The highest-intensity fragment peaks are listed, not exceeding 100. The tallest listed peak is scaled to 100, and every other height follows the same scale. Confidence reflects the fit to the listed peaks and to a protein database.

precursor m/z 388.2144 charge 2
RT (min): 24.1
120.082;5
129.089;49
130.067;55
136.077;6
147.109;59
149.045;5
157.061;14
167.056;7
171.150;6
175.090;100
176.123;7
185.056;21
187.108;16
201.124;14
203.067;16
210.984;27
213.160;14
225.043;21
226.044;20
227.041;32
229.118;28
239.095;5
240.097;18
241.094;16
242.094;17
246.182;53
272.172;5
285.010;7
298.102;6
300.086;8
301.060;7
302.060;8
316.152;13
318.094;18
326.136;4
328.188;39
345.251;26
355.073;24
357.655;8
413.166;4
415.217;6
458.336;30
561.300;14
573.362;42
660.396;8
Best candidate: DSDLVVK [very strong]
Mods: none; Chemical formula: C33H58N8O13; Share of listed intensity explained: 31%; Cleavages seen: 5 of 6; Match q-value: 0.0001; Order not fixed by the main ion series: V6-K7
Ion assignments:
y2 246.182
y3 345.251
y4 458.336
y5 573.362
y6 660.396
b2 203.067
b3 318.094
b2-H2O 185.056
b3-H2O 300.086
b4-H2O 413.166
int(SDL) 316.152
int(DLV) 328.188
int(SDLV) 415.217

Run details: In terms of species, the sample is from Brucella abortus. Sample conditions: strain: 104-M; material: cells. Cleaved with trypsin. Analysis was carried out on Q Exactive.